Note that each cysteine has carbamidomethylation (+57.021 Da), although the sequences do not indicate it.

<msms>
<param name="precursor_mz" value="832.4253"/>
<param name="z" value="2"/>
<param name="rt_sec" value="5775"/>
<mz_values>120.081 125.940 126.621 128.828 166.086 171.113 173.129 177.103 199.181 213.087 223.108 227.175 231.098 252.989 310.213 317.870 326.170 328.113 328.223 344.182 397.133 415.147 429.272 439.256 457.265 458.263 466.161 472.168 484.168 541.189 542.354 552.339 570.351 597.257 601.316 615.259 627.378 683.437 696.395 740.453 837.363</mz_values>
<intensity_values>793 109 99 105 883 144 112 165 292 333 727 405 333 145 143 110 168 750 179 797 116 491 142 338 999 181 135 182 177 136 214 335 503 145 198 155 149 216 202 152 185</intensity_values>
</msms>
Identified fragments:
y1 +F 166.086
y2 +G 223.108
y8 837.363
b2 +LI 227.175
b3 +T 328.223
b4 +E 457.265
b5 +L 570.351
b6 +I 683.437
b7 +G 740.453
b3-H2O 310.213
b4-H2O 439.256
b5-H2O 552.339
a2 199.181
a4 429.272
a5 542.354
internal IG 171.113
internal PD 213.087
internal TE 231.098
internal ITE-H2O 326.170
internal PDD 328.113
internal ITE 344.182
internal SPDD 415.147
internal PDDSSL 615.259
imm(F) 120.081
Candidate sequences: {"LITELIGSPDDSSLGF": "99%"}
Modifications: none | Elemental formula: C74H118N16O27 | Calculated mass: 1662.8352 Da | Explained intensity: 80% | Peptide ends: one end was not made by the enzyme

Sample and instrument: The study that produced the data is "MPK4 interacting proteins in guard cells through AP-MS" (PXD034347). Source organism: Arabidopsis thaliana. Digest: trypsin. Which instrument and fragmentation? Q Exactive and HCD.